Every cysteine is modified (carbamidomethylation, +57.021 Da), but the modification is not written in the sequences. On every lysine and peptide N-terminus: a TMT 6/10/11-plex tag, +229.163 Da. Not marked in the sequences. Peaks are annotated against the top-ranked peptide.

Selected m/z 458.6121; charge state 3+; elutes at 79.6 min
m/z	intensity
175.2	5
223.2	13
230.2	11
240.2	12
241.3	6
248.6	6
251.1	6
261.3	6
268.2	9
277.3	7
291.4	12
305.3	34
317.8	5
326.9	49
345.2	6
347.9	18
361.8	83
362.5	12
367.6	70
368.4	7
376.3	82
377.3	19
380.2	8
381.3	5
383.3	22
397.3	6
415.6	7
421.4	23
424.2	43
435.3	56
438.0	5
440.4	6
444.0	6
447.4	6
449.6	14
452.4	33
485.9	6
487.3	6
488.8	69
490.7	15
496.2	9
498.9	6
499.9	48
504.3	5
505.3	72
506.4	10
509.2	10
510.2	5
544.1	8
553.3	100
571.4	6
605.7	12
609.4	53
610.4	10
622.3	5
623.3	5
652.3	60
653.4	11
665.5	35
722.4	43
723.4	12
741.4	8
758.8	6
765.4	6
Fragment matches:
361.8,b4++
376.3,y1
505.3,y2
652.3,y3
435.3,b5++
609.4,b3
326.9,y3++
499.9,b6++
722.4,b4
305.3,b3++
383.3,y4++
377.3,y1 isotope
723.4,b4 isotope
653.4,y3 isotope
506.4,y2 isotope
610.4,b3 isotope
496.2,b2
765.4,y4
487.3,y2-H2O
248.6,b2++
504.3,y6++
Rank 1: HELLFEK (very strong)
Monoisotopic mass: 1372.8120 Da
Matched intensity: 51%
Backbone bonds with an ion: 6 of 6
From protein: Uncharacterized protein (PAPYR_5087, A0ABQ8UKT0)
Organism: Paratrimastix pyriformis
Precursor neutral mass: 1372.814 Da
Order not shown by the fragments: none

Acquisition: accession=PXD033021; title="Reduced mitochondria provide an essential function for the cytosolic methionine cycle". Sample origin: Paratrimastix pyriformis. Recorded for this sample: material: cells; tmt channels: differential centrifugation subcellular fractions (LOPIT). Cleavage enzyme: trypsin. Which instrument and fragmentation? Orbitrap Fusion and CID. Fragments were measured at unit resolution, so match them within 0.5 m/z.